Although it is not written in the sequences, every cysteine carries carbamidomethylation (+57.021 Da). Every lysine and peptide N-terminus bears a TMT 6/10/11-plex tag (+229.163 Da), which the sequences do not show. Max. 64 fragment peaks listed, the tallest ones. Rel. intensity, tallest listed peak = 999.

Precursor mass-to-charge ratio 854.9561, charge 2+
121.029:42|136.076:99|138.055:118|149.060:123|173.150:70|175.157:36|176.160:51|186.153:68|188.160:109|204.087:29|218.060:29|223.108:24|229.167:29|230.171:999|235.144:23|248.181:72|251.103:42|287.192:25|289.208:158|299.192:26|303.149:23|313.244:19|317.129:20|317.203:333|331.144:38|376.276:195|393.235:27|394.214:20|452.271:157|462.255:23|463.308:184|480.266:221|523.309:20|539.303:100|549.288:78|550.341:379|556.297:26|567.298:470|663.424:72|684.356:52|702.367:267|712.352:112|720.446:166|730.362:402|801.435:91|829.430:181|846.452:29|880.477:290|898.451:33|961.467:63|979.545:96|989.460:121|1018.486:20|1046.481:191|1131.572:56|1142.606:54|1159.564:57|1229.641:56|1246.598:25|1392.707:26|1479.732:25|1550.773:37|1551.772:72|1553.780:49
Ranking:
* SYSYVCGISSK - confident
Formula: C70[13C]8H123N15[15N]2O23S; Calculated mass: 1707.8908 Da; Error: +4.0 ppm; Matched intensity: 82%; Bonds covered: 10 of 10; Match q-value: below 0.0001; Protein match: GMP synthase [glutamine-hydrolyzing] (Gmps, Q3THK7); Residues: 525-535; Taxon: Mus musculus
Annotation: 136.076 -> immonium Y | 218.060 -> int. CG | 223.108 -> int. YS-CO | 230.171 -> cleaved tag | 251.103 -> int. YS | 289.208 -> a1 | 317.129 -> int. VCG | 317.203 -> b1 | 331.144 -> int. CGI | 376.276 -> y1 | 452.271 -> a2 | 462.255 -> b2-H2O | 463.308 -> y2 | 480.266 -> b2 | 539.303 -> a3 | 549.288 -> b3-H2O | 550.341 -> y3 | 567.298 -> b3 | 663.424 -> y4 | 702.367 -> a4 | 712.352 -> b4-H2O | 720.446 -> y5 | 730.362 -> b4 | 801.435 -> a5 | 829.430 -> b5 | 880.477 -> y6 | 961.467 -> a6 | 979.545 -> y7 | 989.460 -> b6 | 1018.486 -> a7 | 1046.481 -> b7 | 1131.572 -> a8 | 1142.606 -> y8 | 1159.564 -> b8 | 1229.641 -> y9 | 1246.598 -> b9 | 1392.707 -> y10

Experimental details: The origin of the sample is Mus musculus. Sample details: material: spinal cord, Triton X-100 insoluble fraction; extract: 0.5% Triton X-100 insoluble fraction. Digestion protease: trypsin. The instrument used was Orbitrap Fusion Lumos.